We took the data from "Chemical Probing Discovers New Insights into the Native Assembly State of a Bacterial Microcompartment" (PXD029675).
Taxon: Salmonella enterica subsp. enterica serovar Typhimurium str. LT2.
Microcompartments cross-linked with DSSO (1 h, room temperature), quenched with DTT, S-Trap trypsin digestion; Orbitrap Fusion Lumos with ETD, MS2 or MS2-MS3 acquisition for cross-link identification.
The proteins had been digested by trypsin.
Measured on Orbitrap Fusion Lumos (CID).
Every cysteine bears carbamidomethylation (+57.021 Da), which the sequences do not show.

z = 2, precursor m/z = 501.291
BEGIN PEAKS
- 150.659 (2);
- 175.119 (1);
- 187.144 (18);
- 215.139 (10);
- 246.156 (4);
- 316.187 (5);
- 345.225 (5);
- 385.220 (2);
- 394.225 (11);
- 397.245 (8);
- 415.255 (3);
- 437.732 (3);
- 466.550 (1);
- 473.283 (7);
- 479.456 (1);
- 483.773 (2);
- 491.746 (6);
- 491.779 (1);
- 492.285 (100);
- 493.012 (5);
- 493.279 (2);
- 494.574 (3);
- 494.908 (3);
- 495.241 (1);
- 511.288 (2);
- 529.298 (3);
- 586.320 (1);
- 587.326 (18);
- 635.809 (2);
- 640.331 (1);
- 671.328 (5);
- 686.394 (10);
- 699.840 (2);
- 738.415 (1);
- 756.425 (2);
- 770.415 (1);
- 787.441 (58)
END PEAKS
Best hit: TLTVNGAVAR (prob. 75%); else TITVNGAVAR (prob. 20%)
I/L variants: identical fragment masses.
Annotation (top candidate): 175.119: y1+, 187.144: a2+, 215.139: b2+, 246.156: y2+, 316.187: b3+, 345.225: y3+, 385.220: y8-H2O++, 394.225: y8++, 397.245: b4-H2O+, 415.255: b4+, 473.283: y5+, 492.285: parent-H2O++, 511.288: b5-H2O+, 529.298: b5+, 586.320: b6+, 587.326: y6+, 640.331: b7-NH3+, 686.394: y7+, 738.415: b8-H2O+, 756.425: b8+, 770.415: y8-NH3+, 787.441: y8+